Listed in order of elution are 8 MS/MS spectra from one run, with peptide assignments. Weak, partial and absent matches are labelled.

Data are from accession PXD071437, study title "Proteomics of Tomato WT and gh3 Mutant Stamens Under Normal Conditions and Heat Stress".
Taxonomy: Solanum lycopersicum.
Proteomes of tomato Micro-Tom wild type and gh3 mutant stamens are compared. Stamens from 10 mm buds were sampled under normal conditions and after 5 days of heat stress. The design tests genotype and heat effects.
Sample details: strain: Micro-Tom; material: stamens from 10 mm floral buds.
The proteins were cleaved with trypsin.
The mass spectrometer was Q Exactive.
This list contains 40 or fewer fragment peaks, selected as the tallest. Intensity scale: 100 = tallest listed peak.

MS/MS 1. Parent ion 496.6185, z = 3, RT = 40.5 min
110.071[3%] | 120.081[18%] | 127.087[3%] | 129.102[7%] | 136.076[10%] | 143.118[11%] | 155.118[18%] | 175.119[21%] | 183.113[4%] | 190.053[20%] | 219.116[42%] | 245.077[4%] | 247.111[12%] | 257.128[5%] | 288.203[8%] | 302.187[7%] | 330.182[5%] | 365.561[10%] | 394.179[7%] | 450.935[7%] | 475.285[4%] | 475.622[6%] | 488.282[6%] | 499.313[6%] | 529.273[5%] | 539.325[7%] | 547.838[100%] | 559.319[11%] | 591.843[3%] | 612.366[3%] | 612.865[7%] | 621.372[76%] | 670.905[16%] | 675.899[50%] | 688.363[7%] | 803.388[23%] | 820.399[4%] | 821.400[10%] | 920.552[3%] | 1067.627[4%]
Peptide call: M[Oxidation]VFPGLK[Trimethyl]KPQER
P(correct): 45%
Other contenders: M[Oxidation]VFPGLKK[Trimethyl]PQER (45%)
Neutral mass: 1486.834 Da
Marked peaks under the best match: y9^2 = 547.838; y10^2 = 621.372; a2 = 219.116; y1 = 175.119; imm F = 120.081; y11^2 = 670.905; b2 = 247.111; y9^3 = 365.561; y9-NH3^2 = 539.325; y10-NH3^2 = 612.865; b3 = 394.179; y8^2 = 499.313; p-CH4SO^3 M+1 = 475.622; b3-CH4SO = 330.182; y4 = 529.273; p-CH4SO^3 = 475.285; b2-CH4SO = 183.113; y10-H2O^2 = 612.366

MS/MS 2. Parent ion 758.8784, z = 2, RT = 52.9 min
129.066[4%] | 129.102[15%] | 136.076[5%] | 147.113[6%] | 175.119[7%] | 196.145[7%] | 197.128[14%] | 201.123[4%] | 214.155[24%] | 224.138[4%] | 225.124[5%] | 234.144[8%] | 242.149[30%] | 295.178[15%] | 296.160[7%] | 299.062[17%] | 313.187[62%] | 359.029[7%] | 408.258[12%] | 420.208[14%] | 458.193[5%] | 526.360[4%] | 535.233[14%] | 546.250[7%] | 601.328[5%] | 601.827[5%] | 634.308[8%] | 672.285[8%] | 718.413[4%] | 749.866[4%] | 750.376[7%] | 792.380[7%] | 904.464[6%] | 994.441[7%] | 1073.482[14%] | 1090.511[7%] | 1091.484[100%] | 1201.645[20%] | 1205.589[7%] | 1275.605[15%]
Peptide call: QLALPSDSAVN[Deamidated]GESK
P(correct): 99%
Backbone bonds with an ion: 10 of 14 | Neutral mass: 1515.742 Da
Marked peaks: y11 = 1091.484; b3 = 313.187; b2 = 242.149; a2 = 214.155; b3-H2O = 295.178; y1-H2O = 129.102; y13 = 1275.605; y5 = 535.233; y4 = 420.208; y11-H2O = 1073.482; b4-H2O = 408.258; y2 = 234.144; y6 = 634.308; b3-NH3 = 296.160; y10 = 994.441; y11^2 = 546.250; y8 = 792.380; y1 = 147.113; b2-NH3 = 225.124; p-H2O^2 = 749.866; b2-H2O = 224.138

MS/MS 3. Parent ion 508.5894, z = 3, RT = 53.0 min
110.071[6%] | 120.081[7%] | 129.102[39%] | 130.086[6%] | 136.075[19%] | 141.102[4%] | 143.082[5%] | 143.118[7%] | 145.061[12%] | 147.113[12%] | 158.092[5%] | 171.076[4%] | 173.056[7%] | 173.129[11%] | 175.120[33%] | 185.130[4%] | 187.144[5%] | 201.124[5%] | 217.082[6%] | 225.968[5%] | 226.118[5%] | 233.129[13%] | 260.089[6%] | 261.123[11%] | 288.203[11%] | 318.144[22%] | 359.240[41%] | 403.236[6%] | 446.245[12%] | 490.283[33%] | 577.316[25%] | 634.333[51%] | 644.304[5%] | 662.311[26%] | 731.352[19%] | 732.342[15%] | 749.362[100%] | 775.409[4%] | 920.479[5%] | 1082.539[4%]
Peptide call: TDKPYGIN[Deamidated]GSMALR
P(correct): 90%
Backbone bonds with an ion: 10 of 13 | Neutral mass: 1522.746 Da
Marked peaks: y7 = 749.362; y6 = 634.333; y3 = 359.240; y1 = 175.120; y4 = 490.283; b6 = 662.311; y5 = 577.316; int. PYG = 318.144; y7-H2O = 731.352; imm Y = 136.075; y7-NH3 = 732.342; int. PY-CO = 233.129; int. GS = 145.061; y2 = 288.203; int. PY = 261.123; int. N[Deamidated]G = 173.056; int. N[Deamidated]GS = 260.089; b2 = 217.082; y1-NH3 = 158.092; b6-H2O = 644.304; b7 = 775.409; y10 = 1082.539; int. AL = 185.130

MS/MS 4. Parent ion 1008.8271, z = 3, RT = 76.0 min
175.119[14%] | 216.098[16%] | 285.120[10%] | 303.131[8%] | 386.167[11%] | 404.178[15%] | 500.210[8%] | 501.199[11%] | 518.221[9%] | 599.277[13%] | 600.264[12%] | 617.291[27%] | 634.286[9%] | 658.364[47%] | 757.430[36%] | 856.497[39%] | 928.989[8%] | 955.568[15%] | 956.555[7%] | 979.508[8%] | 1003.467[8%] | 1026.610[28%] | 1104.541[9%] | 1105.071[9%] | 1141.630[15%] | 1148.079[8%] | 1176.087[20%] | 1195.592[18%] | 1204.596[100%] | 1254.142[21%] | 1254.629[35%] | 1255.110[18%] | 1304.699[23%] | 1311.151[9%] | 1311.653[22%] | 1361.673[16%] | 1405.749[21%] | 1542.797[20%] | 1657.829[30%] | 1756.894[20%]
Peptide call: SSQTNVGGSSYTVVDHTYDAVVVGAGGAGLR
P(correct): 99%
Backbone bonds with an ion: 17 of 30 | Neutral mass: 3023.459 Da
Marked peaks: y25^2 = 1204.596; y8 = 658.364; y10 = 856.497; y9 = 757.430; y17 = 1657.829; y12 = 1026.610; b6 = 617.291; y14 = 1304.699; y27^2 M+1 = 1311.653; y26^2 = 1254.142; y15 = 1405.749; y16 = 1542.797; y24^2 = 1176.087; y18 = 1756.894; y25-H2O^2 = 1195.592; y28^2 = 1361.673; int. SQ = 216.098; y11 = 955.568; y13 = 1141.630; b4 = 404.178; y1 = 175.119; b6-H2O = 599.277; b6-NH3 = 600.264; b5-NH3 = 501.199; b4-H2O = 386.167; b3-H2O = 285.120; b5 = 518.221; y27^2 = 1311.151; b5-H2O = 500.210; b3 = 303.131

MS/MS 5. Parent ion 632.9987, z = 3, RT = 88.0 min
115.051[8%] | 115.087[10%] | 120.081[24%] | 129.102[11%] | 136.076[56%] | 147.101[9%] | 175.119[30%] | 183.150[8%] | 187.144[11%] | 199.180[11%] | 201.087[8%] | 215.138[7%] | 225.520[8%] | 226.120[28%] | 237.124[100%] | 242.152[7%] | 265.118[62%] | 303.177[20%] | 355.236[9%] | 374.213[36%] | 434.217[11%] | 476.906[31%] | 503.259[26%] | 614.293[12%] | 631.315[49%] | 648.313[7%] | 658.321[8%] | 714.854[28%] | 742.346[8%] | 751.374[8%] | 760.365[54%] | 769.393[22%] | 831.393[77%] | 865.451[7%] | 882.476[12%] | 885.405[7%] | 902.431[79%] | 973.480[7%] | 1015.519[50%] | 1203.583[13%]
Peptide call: GGQN[Deamidated]GIQLLLAAEQEAQR
P(correct): 90%
Backbone bonds with an ion: 11 of 17 | Neutral mass: 1895.974 Da
Marked peaks: y8 = 902.431; y7 = 831.393; y6 = 760.365; y9 = 1015.519; y5 = 631.315; y3 = 374.213; y1 = 175.119; y4 = 503.259; b8 = 769.393; y2 = 303.177; y5-NH3 = 614.293; b9 = 882.476; int. IQL = 355.236; b8-H2O = 751.374; y6-H2O = 742.346; int. AE = 201.087; b2 = 115.051; y8-NH3 = 885.405; int. IQ = 242.152; b9-NH3 = 865.451

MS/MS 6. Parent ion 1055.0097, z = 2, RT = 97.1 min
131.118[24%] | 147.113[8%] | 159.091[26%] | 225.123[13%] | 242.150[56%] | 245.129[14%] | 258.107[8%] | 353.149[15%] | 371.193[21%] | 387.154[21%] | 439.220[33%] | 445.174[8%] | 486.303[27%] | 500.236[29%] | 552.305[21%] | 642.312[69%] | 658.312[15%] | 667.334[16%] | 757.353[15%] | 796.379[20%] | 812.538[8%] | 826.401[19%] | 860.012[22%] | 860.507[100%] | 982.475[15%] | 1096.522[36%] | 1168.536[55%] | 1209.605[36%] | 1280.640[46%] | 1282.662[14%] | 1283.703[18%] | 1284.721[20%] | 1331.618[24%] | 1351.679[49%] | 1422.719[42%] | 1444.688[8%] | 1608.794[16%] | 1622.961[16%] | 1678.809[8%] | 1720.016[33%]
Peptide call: LQEEWAAALNSVEDIYEK at M+1
P(correct): 99%
Backbone bonds with an ion: 14 of 17 | Neutral mass: 2108.005 Da (M+1 peak)
Marked peaks: b2 = 242.150; y12 = 1351.679; y11 = 1280.640; y13 = 1422.719; y10 = 1209.605; y9 = 1096.522; y3 = 439.220; b4 = 500.236; imm W = 159.091; int. QEE = 387.154; b3 = 371.193; y4 = 552.305; y6 = 796.379; y14 = 1608.794; y5 = 667.334; b6 = 757.353; y8 = 982.475; b2-NH3 = 225.123; int. EEW = 445.174; y1 = 147.113; int. QE = 258.107

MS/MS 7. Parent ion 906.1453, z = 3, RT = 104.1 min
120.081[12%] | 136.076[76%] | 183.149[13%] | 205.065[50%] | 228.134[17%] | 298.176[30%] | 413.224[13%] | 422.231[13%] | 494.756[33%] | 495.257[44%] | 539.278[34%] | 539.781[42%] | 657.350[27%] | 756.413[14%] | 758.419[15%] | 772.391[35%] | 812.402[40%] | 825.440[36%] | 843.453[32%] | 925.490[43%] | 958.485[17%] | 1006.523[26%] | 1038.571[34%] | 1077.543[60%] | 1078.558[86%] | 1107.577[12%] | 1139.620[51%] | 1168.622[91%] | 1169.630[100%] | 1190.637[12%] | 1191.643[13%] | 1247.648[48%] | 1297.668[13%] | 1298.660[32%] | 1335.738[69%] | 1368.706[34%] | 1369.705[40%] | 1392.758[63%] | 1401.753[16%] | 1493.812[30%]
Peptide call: RC[Carbamidomethyl]IVQVSYAIGVAEPLSVFVDTYK at M+2
P(correct): 99%
Backbone bonds with an ion: 12 of 23 | Neutral mass: 2715.414 Da (M+2 peak)
Marked peaks: y10 M+1 = 1169.630; y10 = 1168.622; imm Y = 136.076; b9 = 1077.543; b11 = 1247.648; b8-NH3^2 = 495.257; b9^2 M+1 = 539.781; y12 M+1 = 1369.705; b7-H2O = 825.440; y6 = 772.391; b9^2 = 539.278; y12 = 1368.706; b8-H2O^2 = 494.756; b7 = 843.453; y11 M+1 = 1298.660; int. PLS = 298.176; b5 = 657.350; b8 = 1006.523; y8 = 958.485; int. VQ = 228.134; b6 = 756.413; b10 M+1 = 1191.643; b7-H2O^2 = 413.224; b7^2 = 422.231; y11 = 1297.668; b10 = 1190.637; imm F = 120.081

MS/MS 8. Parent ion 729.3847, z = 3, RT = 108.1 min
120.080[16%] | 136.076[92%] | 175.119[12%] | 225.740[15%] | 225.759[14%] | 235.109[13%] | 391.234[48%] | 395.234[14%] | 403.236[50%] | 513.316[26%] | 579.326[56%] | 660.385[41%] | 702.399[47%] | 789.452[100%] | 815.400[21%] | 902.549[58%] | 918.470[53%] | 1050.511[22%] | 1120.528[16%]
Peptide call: HGIVTAPILYAMEEFPQLR at M+1
P(correct): 90%
Backbone bonds with an ion: 7 of 18 | Neutral mass: 2185.132 Da (M+1 peak)
Marked peaks: imm Y = 136.076; b9 = 902.549; b6 = 579.326; y7 = 918.470; y5 = 660.385; y4 = 513.316; imm F = 120.080; b8^2 = 395.234; int. YA = 235.109; y1 = 175.119